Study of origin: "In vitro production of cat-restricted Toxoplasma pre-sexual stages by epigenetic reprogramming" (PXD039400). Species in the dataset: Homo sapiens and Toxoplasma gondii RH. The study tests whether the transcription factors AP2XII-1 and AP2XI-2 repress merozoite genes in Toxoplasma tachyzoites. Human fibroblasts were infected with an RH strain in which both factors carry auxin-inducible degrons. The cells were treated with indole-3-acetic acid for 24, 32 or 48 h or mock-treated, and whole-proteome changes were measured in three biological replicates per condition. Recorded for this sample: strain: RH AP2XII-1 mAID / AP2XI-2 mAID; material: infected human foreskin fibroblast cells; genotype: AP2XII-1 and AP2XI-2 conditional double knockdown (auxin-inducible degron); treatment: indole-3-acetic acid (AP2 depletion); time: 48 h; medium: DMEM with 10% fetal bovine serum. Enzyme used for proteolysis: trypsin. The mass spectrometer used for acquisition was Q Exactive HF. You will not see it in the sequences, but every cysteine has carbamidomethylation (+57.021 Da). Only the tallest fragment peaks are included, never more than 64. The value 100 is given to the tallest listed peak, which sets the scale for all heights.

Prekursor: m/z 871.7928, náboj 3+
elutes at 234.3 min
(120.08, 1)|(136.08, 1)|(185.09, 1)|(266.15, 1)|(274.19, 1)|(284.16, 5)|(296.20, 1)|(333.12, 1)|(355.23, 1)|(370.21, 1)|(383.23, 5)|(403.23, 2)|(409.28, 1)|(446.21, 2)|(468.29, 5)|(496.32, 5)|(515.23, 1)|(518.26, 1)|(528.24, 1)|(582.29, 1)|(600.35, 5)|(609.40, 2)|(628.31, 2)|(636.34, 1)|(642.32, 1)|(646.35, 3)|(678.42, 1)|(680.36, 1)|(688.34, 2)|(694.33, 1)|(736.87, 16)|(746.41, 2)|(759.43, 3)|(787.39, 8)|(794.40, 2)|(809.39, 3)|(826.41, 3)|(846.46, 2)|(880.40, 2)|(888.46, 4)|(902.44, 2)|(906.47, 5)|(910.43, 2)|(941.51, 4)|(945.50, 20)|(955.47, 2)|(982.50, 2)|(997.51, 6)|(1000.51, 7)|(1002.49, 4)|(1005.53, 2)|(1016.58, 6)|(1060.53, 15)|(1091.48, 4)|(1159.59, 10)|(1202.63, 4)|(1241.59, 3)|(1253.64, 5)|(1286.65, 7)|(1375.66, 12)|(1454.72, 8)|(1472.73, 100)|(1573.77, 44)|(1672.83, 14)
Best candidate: SPVVLLSNMVTPSEVDGELKDEVR - 99%
Modified residues: none
Formula: C112H189N29O40S
Explained intensity: 75%
Bonds covered: 18 of 23
Protein match: RNA recognition motif-containing protein (BN1205_046590, B9PUI6)
Species: Toxoplasma gondii
Precursor neutral mass: 2612.357 Da
Order not shown by the fragments: S1-P2, S7-N8, S13-E14, G17-E18, V23-R24
Identified fragments: 274.19 y2+, 403.23 y3+, 518.26 y4+, 646.35 y5+, 759.43 y6+, 945.50 y8+, 1060.53 y9+, 1159.59 y10+, 1375.66 y12+, 688.34 y12++, 1472.73 y13+, 736.87 y13++, 1573.77 y14+, 787.39 y14++, 1672.83 y15+, 902.44 y16++, 185.09 b2+, 284.16 b3+, 383.23 b4+, 496.32 b5+, 609.40 b6+, 941.51 b9+, 1454.72 y13-H2O+, 266.15 b3-H2O+, 678.42 b7-H2O+, 355.23 a4+, 296.20 internal PVV, 333.12 internal SNM, 409.28 internal PVVL, 446.21 internal LSNM